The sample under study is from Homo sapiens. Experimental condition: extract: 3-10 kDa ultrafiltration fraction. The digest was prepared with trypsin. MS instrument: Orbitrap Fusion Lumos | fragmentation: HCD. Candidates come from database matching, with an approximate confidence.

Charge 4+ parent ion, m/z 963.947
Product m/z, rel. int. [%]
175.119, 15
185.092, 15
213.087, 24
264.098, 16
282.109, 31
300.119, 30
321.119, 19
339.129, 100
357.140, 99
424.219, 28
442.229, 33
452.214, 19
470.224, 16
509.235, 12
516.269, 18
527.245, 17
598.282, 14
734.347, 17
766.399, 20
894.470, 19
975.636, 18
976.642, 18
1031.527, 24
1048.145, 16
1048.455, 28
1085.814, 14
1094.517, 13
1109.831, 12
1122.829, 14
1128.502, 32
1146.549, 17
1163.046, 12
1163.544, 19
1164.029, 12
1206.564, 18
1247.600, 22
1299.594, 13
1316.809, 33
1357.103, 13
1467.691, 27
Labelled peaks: 175.119: y1+ | 766.399: y6+ | 894.470: y7+ | 1031.527: y8+ | 516.269: y8++ | 1146.549: y9+ | 1247.600: y10+ | 1467.691: y12+ | 734.347: y12++ | 1094.517: y18++ | 1163.046: y19++ | 1206.564: y20++ | 1299.594: y21++ | 1357.103: y22++ | 1048.145: y26+++ | 1085.814: y27+++ | 1128.502: y29+++ | 213.087: b2+ | 300.119: b3+ | 357.140: b4+ | 470.224: b5+ | 527.245: b6+ | 598.282: b7+ | 282.109: b3-H2O+ | 339.129: b4-H2O+ | 452.214: b5-H2O+ | 509.235: b6-H2O+ | 185.092: a2+ | 442.229: a5+ | 1163.544: y19++ isotope
Candidate sequences:
1) [+26.0157]-EGSGIGAIDSNLDWSHNFTNMLGYTDHQFTELTR	90%
PTMs: an acetaldehyde adduct on the N-terminus | Calculated mass: 3851.7486 Da | Bonds covered: 19 of 33 | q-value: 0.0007 | Neutral mass: 3851.759 Da | Stretches of unproven order: E1-G2, D9-L12, N17-L22, G23-Y24, F29-T33